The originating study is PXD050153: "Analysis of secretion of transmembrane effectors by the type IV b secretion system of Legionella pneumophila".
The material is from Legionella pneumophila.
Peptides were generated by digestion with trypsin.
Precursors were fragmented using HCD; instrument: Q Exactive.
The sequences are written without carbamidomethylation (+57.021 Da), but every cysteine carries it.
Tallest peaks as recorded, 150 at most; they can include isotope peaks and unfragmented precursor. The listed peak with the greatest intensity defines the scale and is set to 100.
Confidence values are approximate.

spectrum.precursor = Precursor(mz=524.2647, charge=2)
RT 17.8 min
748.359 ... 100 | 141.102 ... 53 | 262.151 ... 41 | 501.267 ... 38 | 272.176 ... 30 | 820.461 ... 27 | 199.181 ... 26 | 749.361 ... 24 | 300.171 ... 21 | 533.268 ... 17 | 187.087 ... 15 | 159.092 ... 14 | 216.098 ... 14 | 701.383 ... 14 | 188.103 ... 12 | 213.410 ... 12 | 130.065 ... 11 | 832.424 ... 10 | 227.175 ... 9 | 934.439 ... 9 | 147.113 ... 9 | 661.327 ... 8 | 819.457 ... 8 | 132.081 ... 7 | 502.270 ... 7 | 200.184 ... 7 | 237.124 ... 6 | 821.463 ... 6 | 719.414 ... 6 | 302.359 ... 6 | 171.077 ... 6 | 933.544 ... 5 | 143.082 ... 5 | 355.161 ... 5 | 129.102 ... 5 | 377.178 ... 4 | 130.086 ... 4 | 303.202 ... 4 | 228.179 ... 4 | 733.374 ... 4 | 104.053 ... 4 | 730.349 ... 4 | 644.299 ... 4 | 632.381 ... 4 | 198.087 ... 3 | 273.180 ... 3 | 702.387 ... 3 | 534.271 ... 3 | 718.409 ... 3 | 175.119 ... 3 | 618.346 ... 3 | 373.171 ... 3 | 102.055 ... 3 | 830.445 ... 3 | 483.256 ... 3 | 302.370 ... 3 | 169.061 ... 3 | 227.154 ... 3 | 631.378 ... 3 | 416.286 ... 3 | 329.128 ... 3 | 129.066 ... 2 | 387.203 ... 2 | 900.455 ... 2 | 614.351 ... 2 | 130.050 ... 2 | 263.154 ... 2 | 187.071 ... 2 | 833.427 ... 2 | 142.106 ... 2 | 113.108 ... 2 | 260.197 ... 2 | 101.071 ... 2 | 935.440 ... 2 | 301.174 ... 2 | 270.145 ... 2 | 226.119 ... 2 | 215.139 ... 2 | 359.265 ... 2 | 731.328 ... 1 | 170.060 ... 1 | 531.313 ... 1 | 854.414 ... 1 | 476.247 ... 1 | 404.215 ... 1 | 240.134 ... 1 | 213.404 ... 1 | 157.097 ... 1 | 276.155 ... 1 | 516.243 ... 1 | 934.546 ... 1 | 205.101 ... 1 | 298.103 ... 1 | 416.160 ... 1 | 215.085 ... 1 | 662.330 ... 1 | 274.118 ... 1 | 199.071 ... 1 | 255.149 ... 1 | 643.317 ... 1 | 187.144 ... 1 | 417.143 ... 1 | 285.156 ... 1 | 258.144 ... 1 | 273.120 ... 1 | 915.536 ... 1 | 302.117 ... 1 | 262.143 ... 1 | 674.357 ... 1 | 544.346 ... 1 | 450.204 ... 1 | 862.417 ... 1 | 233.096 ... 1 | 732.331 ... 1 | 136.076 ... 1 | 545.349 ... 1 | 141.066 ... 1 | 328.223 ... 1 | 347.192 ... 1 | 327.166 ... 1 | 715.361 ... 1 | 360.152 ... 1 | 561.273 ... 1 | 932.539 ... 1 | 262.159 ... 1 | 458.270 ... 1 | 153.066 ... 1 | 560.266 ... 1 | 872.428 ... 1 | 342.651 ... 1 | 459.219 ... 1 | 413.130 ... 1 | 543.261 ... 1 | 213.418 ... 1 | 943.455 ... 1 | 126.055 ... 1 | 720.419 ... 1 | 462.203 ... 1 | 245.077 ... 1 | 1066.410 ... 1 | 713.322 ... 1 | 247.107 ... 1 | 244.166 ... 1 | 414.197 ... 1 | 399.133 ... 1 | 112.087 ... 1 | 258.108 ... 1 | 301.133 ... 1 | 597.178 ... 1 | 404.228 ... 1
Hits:
  LWSQGVDSR [almost certain, 99%]
Modified residues: none | Monoisotopic mass: 1046.5145 Da | Precursor mass error: +0.3 ppm | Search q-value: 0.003 | Neutral mass: 1046.515 Da | Residues whose order the peaks leave open: none
What each peak is: imm(Q) at 101.071, imm(R-NH3) at 112.087, imm(W) at 159.092, y1+ at 175.119, y2+ at 262.151, y2+ isotope at 263.154, a2+ at 272.176, SQG internal at 273.120, a2+ isotope at 273.180, QGV internal at 285.156, b2+ at 300.171, b2+ isotope at 301.174, y3-NH3+ at 360.152, y3+ at 377.178, b3+ at 387.203, y4-NH3+ at 459.219, y4+ at 476.247, y5-NH3+ at 516.243, y5+ at 533.268, y5+ isotope at 534.271, y6-H2O+ at 643.317, y6-NH3+ at 644.299, y6+ at 661.327, y6+ isotope at 662.330, y7-H2O+ at 730.349, y7-NH3+ at 731.328, y7-NH3+ isotope at 732.331, y7+ at 748.359, y7+ isotope at 749.361, y8+ at 934.439, y8+ isotope at 935.440